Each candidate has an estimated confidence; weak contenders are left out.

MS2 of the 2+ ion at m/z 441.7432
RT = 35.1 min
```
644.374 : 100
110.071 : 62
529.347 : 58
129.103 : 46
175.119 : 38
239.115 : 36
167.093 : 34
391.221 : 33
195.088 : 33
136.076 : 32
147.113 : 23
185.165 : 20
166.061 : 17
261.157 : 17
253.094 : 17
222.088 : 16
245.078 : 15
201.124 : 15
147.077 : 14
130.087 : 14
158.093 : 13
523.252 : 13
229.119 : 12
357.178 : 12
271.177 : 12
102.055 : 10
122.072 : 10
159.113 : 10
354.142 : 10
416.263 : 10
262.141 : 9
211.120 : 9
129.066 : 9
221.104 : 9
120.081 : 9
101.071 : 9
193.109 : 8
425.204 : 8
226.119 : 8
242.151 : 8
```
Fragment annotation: 175.119 (y1), 416.263 (y3), 529.347 (y4), 644.374 (y5), 391.221 (y6++), 239.115 (b2), 354.142 (b3), 158.093 (y1-NH3), 271.177 (y2-NH3), 221.104 (b2-H2O), 211.120 (a2), 201.124 (int DL-CO), 229.119 (int DL), 242.151 (int LQ), 253.094 (int HD), 357.178 (int DLQ), 101.071 (imm(Q)), 110.071 (imm(H))
Match: THDLQLR
How sure: fair
Lower-ranked matches: THDIQLR [speculative]
Precursor neutral mass: 881.472 Da

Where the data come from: Species: Fusobacterium nucleatum subsp. nucleatum ATCC 23726. Sample details: strain: ATCC 23726; material: cells; genome: NZ_CP028109.1. enzyme=trypsin. Acquisition details: instrument Orbitrap Fusion, fragmentation HCD.